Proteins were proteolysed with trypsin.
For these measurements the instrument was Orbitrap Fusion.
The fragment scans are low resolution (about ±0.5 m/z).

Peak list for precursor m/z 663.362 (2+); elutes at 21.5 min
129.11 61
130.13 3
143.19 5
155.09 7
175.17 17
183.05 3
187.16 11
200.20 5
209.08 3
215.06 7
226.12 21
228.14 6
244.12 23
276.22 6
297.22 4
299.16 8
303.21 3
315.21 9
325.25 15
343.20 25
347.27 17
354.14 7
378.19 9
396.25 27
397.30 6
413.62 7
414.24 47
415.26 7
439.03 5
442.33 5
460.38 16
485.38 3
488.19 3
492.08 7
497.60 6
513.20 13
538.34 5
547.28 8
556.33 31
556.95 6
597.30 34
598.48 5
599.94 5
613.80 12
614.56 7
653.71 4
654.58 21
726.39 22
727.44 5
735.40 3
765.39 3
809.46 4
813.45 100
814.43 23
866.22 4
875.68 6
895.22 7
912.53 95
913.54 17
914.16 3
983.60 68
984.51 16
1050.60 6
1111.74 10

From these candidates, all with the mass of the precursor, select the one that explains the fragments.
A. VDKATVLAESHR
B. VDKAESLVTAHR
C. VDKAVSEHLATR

C, VDKAVSEHLATR. Matching the b and y ions to the spectrum gives 12 for A, 11 for B and 20 for C.

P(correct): 99%
Marked peaks:
175.17,y1
276.22,y2
347.27,y3
460.38,y4
597.30,y5
726.39,y6
813.45,y7
912.53,y8
983.60,y9
1111.74,y10
556.33,y10^2
613.80,y11^2
215.06,b2
343.20,b3
414.24,b4
513.20,b5
1050.60,b10
442.33,y4-18
325.25,b3-18
396.25,b4-18
187.16,a2
315.21,a3
485.38,a5
654.58,parent-18^2
415.26,b4 isotope
598.48,y5 isotope
727.44,y6 isotope
814.43,y7 isotope
913.54,y8 isotope
984.51,y9 isotope